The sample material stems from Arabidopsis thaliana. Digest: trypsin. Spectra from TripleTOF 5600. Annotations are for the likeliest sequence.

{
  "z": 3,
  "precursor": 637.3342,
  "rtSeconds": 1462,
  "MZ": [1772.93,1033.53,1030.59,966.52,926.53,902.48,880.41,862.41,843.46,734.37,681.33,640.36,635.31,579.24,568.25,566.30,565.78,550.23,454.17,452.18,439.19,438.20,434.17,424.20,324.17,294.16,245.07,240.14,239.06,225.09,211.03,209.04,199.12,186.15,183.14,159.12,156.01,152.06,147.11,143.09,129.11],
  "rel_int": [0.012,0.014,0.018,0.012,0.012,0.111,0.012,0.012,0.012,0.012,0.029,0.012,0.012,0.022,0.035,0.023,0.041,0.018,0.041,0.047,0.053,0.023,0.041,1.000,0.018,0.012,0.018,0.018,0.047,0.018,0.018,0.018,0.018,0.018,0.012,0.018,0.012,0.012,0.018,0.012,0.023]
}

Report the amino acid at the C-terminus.
That is lysine (K).

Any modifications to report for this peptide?
No, there is none to report.

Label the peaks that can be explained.
| m/z | ion |
|---|---|
| 147.11 | y1 +K |
| 902.48 | y8 |
| 1030.59 | y9 +K |
| 843.46 | y15 2+ |
| 1772.93 | y16 +S |
| 324.17 | b3 +HSV |
| 439.19 | b4 +D |
| 568.25 | b5 +E |
| 681.33 | b6 +I |
| 880.41 | b8 +AQ |
| 550.23 | b5-H2O |
| 862.41 | b8-H2O |

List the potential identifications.
HSVDEIAQKPIIDTSEK, probability 0.99

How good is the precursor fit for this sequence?
m/z (calc) = 637.3337; error = +0.8 ppm.